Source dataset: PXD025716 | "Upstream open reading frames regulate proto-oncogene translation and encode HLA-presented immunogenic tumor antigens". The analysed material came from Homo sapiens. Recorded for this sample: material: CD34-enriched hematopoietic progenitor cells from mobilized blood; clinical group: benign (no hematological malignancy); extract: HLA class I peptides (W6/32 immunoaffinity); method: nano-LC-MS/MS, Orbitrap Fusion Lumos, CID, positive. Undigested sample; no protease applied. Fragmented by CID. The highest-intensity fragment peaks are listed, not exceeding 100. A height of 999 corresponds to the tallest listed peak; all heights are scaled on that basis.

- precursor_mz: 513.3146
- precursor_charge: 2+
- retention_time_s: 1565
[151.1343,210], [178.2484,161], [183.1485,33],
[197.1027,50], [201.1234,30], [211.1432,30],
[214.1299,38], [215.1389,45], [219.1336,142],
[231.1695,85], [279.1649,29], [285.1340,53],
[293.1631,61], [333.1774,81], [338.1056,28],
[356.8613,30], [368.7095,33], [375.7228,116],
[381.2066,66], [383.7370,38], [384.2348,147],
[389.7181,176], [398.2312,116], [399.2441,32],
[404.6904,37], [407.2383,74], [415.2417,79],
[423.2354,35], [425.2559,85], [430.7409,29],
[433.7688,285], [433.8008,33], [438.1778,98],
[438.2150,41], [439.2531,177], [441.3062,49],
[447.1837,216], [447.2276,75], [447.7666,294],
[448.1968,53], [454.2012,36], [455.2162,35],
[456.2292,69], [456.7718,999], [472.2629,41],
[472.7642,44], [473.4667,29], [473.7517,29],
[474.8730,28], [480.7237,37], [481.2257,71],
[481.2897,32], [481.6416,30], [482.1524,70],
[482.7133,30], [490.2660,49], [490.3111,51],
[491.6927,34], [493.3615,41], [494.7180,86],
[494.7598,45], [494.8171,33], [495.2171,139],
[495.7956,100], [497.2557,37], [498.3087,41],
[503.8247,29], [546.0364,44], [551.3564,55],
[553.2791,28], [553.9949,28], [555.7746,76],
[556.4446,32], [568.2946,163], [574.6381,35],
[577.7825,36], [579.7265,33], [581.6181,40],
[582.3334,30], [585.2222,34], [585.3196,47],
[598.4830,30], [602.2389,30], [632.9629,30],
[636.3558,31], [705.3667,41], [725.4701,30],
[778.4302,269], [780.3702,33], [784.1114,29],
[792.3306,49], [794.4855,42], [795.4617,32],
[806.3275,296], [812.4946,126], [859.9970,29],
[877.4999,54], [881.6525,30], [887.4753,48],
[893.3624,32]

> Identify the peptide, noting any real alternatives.
GRSRQPLVL [confident]

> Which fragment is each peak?
b2-NH3+ 197.1027
b2+ 214.1299
y2+ 231.1695
b5++ 293.1631
b6-NH3++ 333.1774
b7-NH3++ 389.7181
b7++ 398.2312
b4-H2O+ 439.2531
y4+ 441.3062
b8++ 447.7666
b5-NH3+ 568.2946
b5+ 585.3196
y6+ 725.4701
b7-NH3+ 778.4302
y7-H2O+ 794.4855
b7+ 795.4617
y7+ 812.4946
b8-NH3+ 877.4999

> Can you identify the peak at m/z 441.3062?
You are looking at y4+ at m/z 441.3062, which corresponds to the last 4 residues (PLVL), charge 1+.

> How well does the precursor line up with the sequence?
Expected m/z 513.3144; deviation +0.5 ppm.